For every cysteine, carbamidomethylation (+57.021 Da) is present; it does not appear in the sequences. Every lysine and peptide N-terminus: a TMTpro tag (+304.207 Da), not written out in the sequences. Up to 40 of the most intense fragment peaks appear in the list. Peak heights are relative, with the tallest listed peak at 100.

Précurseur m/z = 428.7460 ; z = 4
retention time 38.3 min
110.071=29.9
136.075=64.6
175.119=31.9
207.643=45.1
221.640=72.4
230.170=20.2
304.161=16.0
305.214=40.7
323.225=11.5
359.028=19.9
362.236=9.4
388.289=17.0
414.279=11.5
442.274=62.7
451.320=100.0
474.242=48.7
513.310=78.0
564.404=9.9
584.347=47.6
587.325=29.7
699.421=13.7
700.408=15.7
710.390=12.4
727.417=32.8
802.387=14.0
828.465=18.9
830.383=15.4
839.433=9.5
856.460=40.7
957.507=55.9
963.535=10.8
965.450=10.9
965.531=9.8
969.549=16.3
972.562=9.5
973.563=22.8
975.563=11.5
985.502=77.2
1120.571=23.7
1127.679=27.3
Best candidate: REHEEYLK - near certain
PTMs: only the fixed ones
Molecular formula: C64[13C]14H124N16[15N]4O22
Calculated mass: 1710.9550 Da
Error: -0.1 ppm
Matched intensity: 42%
Bonds covered: 5 of 7
Organism: Mus musculus
Residues whose order the peaks leave open: R1-H3
Fragment matches:
451.320: y1
985.502: b5
136.075: Imm-Y
957.507: a5
856.460: b4
305.214: whole tag
727.417: b3
110.071: Imm-H
828.465: a4
699.421: a3
710.390: b3-NH3
564.404: y2
839.433: b4-NH3

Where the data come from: Species of origin: Mus musculus. Recorded for this sample: material: chondrocytes; extract: total protein (unenriched); fraction: 08. The digesting enzyme was trypsin. The experiment used Orbitrap Fusion Lumos as its mass spectrometer.